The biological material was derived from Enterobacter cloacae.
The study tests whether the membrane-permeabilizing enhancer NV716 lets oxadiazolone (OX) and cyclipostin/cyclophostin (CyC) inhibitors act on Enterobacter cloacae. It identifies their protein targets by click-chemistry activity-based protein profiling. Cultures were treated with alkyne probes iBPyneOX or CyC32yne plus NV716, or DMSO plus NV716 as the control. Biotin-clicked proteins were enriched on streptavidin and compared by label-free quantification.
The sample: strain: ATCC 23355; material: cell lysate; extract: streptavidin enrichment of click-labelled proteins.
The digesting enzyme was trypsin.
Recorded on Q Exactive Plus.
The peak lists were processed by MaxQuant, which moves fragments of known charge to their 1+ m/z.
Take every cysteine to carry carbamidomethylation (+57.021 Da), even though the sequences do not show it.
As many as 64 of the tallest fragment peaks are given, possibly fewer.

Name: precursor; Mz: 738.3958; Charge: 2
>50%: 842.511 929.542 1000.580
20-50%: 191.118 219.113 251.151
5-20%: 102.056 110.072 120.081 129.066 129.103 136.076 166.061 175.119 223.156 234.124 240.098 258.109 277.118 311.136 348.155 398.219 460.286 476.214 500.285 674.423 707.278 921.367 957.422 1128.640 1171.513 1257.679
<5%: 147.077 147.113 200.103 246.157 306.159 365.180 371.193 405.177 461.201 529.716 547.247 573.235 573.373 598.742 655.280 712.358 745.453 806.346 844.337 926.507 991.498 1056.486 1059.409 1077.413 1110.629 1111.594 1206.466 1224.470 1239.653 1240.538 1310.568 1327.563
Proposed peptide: AFEQASPATITLAR
Confidence: 99%
Mods: none | Precursor mass error: -0.6 ppm | Cleavages seen: 11 of 13 | Protein: Oxidoreductase (HWQ14_06605, A0A7H8UCM8) | Location: 332-345 | Neutral mass: 1474.777 Da | Order not shown by the fragments: A1-F2, T11-L12
Peak annotations:
- 102.056: immonium E
- 120.081: immonium F
- 175.119: y1
- 191.118: a2
- 200.103: QA internal
- 219.113: b2
- 240.098: EQ-H2O internal
- 246.157: y2
- 258.109: EQ internal
- 277.118: FE internal
- 348.155: b3
- 405.177: FEQ internal
- 460.286: y4
- 476.214: b4
- 547.247: b5
- 573.373: y5
- 674.423: y6
- 745.453: y7
- 842.511: y8
- 929.542: y9
- 1000.580: y10
- 1110.629: y11-H2O
- 1128.640: y11
- 1257.679: y12